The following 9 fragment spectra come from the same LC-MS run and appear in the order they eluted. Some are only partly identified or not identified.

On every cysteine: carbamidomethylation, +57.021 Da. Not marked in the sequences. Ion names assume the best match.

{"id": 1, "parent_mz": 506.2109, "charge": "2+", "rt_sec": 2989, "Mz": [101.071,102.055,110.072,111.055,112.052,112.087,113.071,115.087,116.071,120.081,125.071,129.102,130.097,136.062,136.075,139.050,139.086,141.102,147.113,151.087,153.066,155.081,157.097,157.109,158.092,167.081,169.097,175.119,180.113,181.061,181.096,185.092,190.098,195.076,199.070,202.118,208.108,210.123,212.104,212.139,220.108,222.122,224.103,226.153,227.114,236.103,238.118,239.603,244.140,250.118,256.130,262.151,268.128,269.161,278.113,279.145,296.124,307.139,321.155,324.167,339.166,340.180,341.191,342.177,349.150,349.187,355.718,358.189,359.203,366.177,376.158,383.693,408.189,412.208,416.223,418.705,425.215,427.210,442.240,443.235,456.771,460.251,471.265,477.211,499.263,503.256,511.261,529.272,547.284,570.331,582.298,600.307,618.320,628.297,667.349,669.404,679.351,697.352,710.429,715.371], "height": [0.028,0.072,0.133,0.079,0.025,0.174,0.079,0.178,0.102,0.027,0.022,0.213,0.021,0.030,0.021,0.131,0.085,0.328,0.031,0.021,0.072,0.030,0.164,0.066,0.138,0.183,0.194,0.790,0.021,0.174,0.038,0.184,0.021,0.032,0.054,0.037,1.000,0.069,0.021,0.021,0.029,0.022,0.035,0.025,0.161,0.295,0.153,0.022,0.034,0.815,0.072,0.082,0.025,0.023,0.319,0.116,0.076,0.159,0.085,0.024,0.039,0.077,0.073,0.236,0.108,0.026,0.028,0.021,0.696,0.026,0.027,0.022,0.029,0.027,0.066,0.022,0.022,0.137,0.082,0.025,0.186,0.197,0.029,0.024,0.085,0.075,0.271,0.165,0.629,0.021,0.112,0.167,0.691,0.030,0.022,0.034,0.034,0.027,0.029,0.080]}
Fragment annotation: y1 +R 175.119 | y2 +S 262.151 | y3 +P 359.203 | y4 +T 460.251 | y5 +S 547.284 | y6 +A 618.320 | y7 +P 715.371 | y7^2 358.189 | y1-18 157.109 | y1-17 158.092 | y2-18 244.140 | y3-18 341.191 | y3-17 342.177 | y4-18 442.240 | y5-18 529.272 | y6-18 600.307 | y7-18^2 349.187 | b2-98 199.070 | b3-98 296.124 | a1 102.055 | internal PAS-18 238.118 | internal PAS 256.130 | imm R-17 112.087
Peptide call: (ac)-SS(ph)PASTPSR - fairly confident, 90%; or (ac)-S(ph)SPASTPSR - doubtful, 10%
Theoretical neutral mass: 1010.4070 Da; Explained intensity: 39%; Species: Homo sapiens

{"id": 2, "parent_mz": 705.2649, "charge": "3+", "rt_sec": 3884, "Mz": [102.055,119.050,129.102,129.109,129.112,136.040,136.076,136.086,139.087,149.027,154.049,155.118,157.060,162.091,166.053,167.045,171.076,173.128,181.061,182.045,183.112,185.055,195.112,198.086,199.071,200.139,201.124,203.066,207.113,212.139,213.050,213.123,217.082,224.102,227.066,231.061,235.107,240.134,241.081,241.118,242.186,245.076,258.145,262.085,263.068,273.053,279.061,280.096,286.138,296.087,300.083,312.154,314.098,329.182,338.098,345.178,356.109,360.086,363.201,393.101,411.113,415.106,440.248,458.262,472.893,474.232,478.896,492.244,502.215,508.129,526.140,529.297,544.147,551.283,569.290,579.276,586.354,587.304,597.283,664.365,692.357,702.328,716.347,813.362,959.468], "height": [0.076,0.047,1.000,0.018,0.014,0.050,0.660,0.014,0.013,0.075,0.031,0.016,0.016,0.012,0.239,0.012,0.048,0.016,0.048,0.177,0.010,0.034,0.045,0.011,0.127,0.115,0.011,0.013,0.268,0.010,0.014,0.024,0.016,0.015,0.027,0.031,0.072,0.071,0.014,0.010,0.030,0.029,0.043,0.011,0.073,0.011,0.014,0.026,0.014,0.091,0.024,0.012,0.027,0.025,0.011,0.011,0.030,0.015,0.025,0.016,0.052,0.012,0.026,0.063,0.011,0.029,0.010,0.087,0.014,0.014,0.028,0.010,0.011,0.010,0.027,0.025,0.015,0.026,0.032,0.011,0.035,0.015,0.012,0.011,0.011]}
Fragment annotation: y1 +M(ox) 166.053 | y2 +N 280.096 | b2 +YA 235.107 | b3 +K 363.201 | b4 +E 492.244 | b5 +S 579.276 | b6 +L 692.357 | b10^2 597.283 | y2-18 262.085 | y2-17 263.068 | b4-18 474.232 | a2 207.113 | a5 551.283 | a6 664.365 | internal AKE 329.182 | internal KES 345.178 | internal KESL 458.262 | internal KEED 502.215 | imm E 102.055 | imm Y 136.076
Peptide call: YAKESLKEEDES(ph)DDDNM(ox) - confident, 99%
Theoretical neutral mass: 2112.7719 Da; Explained intensity: 39%; Species: Homo sapiens

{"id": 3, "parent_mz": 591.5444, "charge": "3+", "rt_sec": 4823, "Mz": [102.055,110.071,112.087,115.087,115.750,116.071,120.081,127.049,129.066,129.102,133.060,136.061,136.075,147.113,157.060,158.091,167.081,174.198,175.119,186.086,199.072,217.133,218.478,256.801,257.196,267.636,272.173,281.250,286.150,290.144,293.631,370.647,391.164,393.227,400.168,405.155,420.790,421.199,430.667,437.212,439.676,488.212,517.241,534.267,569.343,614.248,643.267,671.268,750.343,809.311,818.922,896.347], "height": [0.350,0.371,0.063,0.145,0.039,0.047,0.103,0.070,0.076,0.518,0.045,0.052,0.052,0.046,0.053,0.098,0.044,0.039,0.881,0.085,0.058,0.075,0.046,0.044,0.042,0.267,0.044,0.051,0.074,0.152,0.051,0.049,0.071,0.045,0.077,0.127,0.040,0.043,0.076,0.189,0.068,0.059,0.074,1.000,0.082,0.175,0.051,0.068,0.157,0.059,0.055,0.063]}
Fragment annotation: y1 +R 175.119 | y2 +D 290.144 | y3 +F 437.212 | y4 +P 534.267 | y4^2 267.636 | y6 +SE 750.343 | b2 +ER 286.150 | b4 +SD 488.212 | y1-17 158.091 | y4-17 517.241 | b6-98 614.248 | b7-98 671.268 | a1 102.055 | imm R-17 112.087 | imm F 120.081
Peptide call: ERSDS(ph)GGS(ph)SSEPFDR - doubtful, 35%; or ERSDS(ph)GGSS(ph)SEPFDR - doubtful, 35%; or ERSDSGGS(ph)S(ph)SEPFDR - doubtful, 15%; or ERS(ph)DSGGS(ph)SSEPFDR - doubtful, 5%
Species: Homo sapiens

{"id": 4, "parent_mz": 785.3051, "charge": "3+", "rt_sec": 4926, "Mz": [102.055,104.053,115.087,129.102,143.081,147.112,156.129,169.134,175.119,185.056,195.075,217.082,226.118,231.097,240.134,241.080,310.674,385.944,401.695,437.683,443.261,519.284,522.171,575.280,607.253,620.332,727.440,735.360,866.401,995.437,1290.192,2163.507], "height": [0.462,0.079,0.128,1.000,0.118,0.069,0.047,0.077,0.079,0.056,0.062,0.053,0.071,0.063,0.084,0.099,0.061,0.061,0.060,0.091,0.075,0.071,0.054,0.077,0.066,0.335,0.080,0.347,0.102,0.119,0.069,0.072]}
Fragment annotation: y1 +K 147.112 | y4 +SER 519.284 | y5 +T 620.332 | y5^2 310.674 | y6 +D 735.360 | y7 +M 866.401 | y8 +E 995.437 | b5 575.280 | y1-18 129.102 | b8-98^2 437.683 | imm E 102.055 | imm M 104.053
Peptide call: KM(ox)LGEDS(ph)DEEEEMDTSERK - fairly confident, 90%
Theoretical neutral mass: 2352.8975 Da; Explained intensity: 66%; Species: Homo sapiens

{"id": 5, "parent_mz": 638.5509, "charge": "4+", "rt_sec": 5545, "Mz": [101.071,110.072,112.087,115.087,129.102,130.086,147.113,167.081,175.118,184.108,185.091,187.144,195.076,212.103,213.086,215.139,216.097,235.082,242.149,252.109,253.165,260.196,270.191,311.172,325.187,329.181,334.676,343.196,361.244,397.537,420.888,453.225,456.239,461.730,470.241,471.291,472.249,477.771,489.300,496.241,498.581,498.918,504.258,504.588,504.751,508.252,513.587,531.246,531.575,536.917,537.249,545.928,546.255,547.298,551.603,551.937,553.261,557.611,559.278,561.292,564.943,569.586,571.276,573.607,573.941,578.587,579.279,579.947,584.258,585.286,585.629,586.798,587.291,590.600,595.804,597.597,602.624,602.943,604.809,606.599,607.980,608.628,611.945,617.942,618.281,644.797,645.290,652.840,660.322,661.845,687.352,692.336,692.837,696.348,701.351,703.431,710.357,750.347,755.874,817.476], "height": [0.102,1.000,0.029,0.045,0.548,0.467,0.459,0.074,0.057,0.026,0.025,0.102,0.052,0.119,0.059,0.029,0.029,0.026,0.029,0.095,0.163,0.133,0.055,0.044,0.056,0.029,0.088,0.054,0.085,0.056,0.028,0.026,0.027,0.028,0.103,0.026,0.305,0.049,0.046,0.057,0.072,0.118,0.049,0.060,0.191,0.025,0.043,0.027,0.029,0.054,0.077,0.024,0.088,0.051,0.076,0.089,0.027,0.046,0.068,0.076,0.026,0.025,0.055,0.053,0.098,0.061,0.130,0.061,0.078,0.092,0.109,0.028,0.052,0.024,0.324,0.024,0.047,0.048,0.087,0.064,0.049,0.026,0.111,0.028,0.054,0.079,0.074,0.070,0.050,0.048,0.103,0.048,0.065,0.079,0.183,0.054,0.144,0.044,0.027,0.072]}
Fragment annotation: y1 +K 147.113 | y2 +L 260.196 | y3 +T 361.244 | y4 +Q 489.300 | y6 +TL 703.431 | y7 +N 817.476 | y8^2 +H 477.771 | b2 +LR 270.191 | b4 +SD 472.249 | b5 +S 559.278 | b6 +H 696.348 | b8^2 +SR 470.241 | y1-18 129.102 | y1-17 130.086 | y4-18 471.291 | b2-17 253.165 | b8-17^2 461.730 | b9-98^2 504.751 | b10-98^2 561.292 | b11-98^2 644.797 | b13-98^2 750.347 | internal NTL-18 311.172 | internal TLQ-18 325.187 | internal NTL 329.181 | internal TLQ 343.196 | imm Q 101.071 | imm H 110.072 | imm R-17 112.087
Peptide call: LRSDSHSRS(ph)LS(ph)PNHNTLQTLK - fairly confident, 85%; or LRSDSHS(ph)RSLS(ph)PNHNTLQTLK - doubtful, 15%
Theoretical neutral mass: 2550.1741 Da; Explained intensity: 49%; Species: Homo sapiens

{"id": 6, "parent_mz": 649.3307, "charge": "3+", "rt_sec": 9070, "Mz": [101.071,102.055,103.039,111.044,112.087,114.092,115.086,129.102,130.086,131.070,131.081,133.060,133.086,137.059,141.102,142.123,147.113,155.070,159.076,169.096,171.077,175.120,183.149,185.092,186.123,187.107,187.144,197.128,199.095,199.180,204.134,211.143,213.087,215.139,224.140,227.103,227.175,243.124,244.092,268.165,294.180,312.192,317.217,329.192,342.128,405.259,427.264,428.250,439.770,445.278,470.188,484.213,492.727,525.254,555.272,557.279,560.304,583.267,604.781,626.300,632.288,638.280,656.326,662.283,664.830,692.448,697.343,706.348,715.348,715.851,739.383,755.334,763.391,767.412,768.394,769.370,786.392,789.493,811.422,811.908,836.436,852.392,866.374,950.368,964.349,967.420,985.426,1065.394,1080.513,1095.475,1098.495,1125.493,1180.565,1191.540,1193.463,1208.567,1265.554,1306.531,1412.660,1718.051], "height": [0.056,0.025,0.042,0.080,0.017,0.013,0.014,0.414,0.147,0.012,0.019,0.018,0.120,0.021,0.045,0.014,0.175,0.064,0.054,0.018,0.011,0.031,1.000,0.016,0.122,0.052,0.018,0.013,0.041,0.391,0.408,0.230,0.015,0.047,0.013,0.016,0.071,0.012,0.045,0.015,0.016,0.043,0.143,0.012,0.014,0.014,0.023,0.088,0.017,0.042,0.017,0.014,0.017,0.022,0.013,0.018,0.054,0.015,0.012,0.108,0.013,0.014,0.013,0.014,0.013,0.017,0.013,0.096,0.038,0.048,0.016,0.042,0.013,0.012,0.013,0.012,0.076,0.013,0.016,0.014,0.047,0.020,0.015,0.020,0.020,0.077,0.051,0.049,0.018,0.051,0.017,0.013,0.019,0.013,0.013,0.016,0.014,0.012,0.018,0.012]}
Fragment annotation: y1 +K 147.113 | y2 +G 204.134 | y3 +L 317.217 | y4 +Q 445.278 | y5 +D 560.304 | y7 +PE 786.392 | y13^2 664.830 | y14^2 +T(ph) 755.334 | b2 +LI 227.175 | y1-18 129.102 | y1-17 130.086 | y2-18 186.123 | y2-17 187.107 | y4-18 427.264 | y4-17 428.250 | y7-18 768.394 | y7-17 769.370 | y14-98^2 706.348 | y16-98^2 811.422 | a2 199.180 | internal PED 342.128 | internal PEDQ 470.188 | imm Q 101.071 | imm E 102.055 | imm R-17 112.087
Peptide call: LIPIT(ph)GGNARSPEDQLGK - leaning, 80%; or LIPITGGNARS(ph)PEDQLGK - doubtful, 20%
Species: Homo sapiens

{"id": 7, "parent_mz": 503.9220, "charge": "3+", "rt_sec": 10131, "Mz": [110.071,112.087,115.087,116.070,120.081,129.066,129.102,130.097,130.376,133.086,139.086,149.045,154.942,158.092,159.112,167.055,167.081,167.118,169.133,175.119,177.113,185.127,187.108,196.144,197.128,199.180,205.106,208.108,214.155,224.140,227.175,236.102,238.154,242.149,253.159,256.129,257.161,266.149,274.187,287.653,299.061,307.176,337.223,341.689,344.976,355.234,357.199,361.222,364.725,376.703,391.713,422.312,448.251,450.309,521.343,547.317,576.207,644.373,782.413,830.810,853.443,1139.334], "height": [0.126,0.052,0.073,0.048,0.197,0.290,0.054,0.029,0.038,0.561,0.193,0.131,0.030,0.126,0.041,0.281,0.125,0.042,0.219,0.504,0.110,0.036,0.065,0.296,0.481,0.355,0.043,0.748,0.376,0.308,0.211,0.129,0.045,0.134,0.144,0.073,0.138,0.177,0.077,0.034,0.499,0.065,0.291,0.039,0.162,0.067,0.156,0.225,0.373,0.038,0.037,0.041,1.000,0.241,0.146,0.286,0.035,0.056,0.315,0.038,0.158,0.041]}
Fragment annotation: y1 +R 175.119 | y2 +V 274.187 | y3 +S 361.222 | y4 +S 448.251 | y5 +V 547.317 | y6 +P 644.373 | b2 +QI 242.149 | b3 +L 355.234 | y1-17 158.092 | y2-17 257.161 | y7-98^2 357.199 | b2-18 224.140 | b3-18 337.223 | b4-18 450.309 | b5-18 521.343 | a2 214.155 | imm R-17 112.087
Peptide call: QILIACS(ph)PVSSVR - confident, 99%
Theoretical neutral mass: 1508.7422 Da; Explained intensity: 37%; Species: Homo sapiens

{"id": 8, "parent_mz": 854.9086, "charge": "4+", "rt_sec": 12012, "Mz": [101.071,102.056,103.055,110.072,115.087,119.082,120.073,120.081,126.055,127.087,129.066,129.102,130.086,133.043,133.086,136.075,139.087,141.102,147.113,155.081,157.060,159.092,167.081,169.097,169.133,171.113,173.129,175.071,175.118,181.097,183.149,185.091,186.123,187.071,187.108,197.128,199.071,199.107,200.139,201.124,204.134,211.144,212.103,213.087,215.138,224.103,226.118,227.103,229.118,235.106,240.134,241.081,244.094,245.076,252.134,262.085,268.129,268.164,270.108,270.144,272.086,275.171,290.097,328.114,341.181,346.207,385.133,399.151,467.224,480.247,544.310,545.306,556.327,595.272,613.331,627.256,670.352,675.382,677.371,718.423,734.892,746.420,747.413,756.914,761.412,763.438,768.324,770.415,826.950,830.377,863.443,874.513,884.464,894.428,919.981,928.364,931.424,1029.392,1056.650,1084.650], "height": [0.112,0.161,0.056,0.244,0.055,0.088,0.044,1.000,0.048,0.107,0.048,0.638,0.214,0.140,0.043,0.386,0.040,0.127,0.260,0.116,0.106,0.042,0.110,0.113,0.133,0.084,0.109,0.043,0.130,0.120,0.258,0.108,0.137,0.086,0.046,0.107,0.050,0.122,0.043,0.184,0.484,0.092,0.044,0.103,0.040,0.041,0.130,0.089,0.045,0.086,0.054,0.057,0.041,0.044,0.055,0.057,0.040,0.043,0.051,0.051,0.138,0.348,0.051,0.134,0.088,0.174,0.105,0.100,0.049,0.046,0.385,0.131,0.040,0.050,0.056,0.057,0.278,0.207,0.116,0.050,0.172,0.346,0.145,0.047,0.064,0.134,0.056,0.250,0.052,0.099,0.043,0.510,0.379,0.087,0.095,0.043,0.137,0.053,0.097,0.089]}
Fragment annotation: y1 +K 147.113 | y2 +G 204.134 | y3 +A 275.171 | y4 +A 346.207 | y6 +PT 544.310 | y8 +GS(ph) 768.324 | y9 +C 928.364 | y10 +T 1029.392 | b5 675.382 | b6 +A 746.420 | b7 +K 874.513 | b9 +PI 1084.650 | b12^2 +GPD 677.371 | b13^2 +D 734.892 | b14^2 +A 770.415 | b15^2 +I 826.950 | b16^2 +D 884.464 | b17^2 +A 919.981 | y1-18 129.102 | y1-17 130.086 | y2-18 186.123 | y2-17 187.108 | y7-98 613.331 | y8-98 670.352 | y9-98 830.377 | y10-98 931.424 | b14-18^2 761.412 | a6 718.423 | a9 1056.650 | internal AG-28 101.071 | internal GP-28 127.087 | internal AG 129.066 | internal GP 155.081 | internal SS-18 157.060 | internal IG 171.113 | internal LS-28 173.129 | internal SS 175.071 | internal PT-18 181.097 | internal PI-28 183.149 | internal PD-28 185.091 | internal DA 187.071 | internal PT 199.107 | internal AK 200.139 | internal LS 201.124 | internal PI 211.144 | internal PD 213.087 | internal ID 229.118 | internal PTA-18 252.134 | internal TC 262.085 | internal PIG 268.164 | internal GPD 270.108 | internal PTA 270.144 | internal SSD-18 272.086 | internal SSD 290.097 | internal PDD 328.114 | internal PTAA 341.181 | internal GPDD 385.133 | internal PDDA 399.151 | internal PIGPD 480.247 | internal PIGPDD 595.272 | imm E 102.056 | imm F 120.081 | imm C(cam) 133.043 | imm Y 136.075
Peptide call: YRELLAKPIGPDDAIDALSSDFTCGS(ph)PTAAGK - confident, 99%
Theoretical neutral mass: 3415.6007 Da; Explained intensity: 79%

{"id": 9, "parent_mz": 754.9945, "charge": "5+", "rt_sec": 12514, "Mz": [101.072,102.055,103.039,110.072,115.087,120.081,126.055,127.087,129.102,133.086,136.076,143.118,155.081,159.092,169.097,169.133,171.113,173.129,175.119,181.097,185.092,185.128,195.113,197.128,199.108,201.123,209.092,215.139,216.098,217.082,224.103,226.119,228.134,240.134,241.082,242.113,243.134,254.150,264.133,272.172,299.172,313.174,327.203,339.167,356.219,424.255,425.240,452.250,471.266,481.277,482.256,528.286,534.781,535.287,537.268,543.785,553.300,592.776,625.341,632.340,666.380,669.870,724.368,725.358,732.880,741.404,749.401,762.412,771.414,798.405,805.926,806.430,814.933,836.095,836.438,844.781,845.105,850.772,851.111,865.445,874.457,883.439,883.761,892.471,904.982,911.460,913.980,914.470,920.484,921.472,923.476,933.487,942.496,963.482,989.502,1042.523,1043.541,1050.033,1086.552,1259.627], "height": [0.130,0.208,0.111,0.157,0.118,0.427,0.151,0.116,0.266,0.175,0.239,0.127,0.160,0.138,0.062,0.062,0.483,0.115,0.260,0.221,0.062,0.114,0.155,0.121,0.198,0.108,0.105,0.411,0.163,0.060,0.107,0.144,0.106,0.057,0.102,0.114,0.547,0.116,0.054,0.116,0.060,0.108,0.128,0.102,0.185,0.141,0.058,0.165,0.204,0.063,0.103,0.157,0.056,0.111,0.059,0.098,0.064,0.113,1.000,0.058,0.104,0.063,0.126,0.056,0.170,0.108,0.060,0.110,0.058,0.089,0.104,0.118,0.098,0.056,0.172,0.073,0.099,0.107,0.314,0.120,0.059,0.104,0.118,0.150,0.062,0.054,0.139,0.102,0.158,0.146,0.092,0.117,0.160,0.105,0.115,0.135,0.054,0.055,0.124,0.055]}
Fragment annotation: y1 +R 175.119 | y4 +PQA 471.266 | y5 +G 528.286 | y6 +P 625.341 | y6^2 313.174 | y11^2 592.776 | y25^3 883.439 | y32^3 1086.552 | b2 +LE 243.134 | b3 +L 356.219 | y9-98 892.471 | y11-98^2 543.785 | y14-98^2 771.414 | y15-98^2 814.933 | y17-98^2 913.980 | y18-98^2 942.496 | y20-98^2 1050.033 | b7-18 666.380 | a2 215.139 | internal PSG-18 224.103 | internal GAP 226.119 | internal GLG 228.134 | internal PSG 242.113 | internal GLGA 299.172 | internal PPSG 339.167 | internal PPSGL 452.250 | internal PTPPSG 537.268 | internal PTSWLR 741.404 | imm Q 101.072 | imm E 102.055 | imm W 159.092
Peptide call: LELASLGLGAPTPPSGLSQGPTSWLRPPPTS(ph)PGPQAR - leaning, 75%; or LELASLGLGAPTPPSGLSQGPTSWLRPPPT(ph)SPGPQAR - doubtful, 15%
Species: Homo sapiens

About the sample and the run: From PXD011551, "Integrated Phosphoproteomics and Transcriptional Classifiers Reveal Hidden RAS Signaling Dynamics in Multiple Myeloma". The specimen is from Homo sapiens. Conditions of this sample: health: multiple myeloma; strain: MM.1S; extract: phosphopeptide enrichment (Fe3+-IMAC). Proteins were proteolysed with trypsin. Data were collected with HCD fragmentation on Q Exactive Plus.